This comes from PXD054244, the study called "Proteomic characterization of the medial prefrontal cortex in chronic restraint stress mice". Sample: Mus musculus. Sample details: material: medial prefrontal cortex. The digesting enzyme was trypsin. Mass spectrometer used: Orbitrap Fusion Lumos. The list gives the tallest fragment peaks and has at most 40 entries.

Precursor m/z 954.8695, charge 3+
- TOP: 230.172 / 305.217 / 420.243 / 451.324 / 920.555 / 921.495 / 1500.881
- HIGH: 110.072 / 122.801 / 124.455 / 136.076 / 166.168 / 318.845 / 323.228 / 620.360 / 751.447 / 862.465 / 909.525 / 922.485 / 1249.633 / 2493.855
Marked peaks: b1 = 420.24, y10 = 1500.88, y1 = 451.32, y5 = 920.56, tag ion = 305.22, b8 = 1249.63, b3 = 620.36
Potential peptides:
- [+304.2071]-DISWDLTNLPQQARPPFQK[+304.2071] | 90%
Calculated monoisotopic mass: 2861.5685 Da
Bonds covered: 6 of 18
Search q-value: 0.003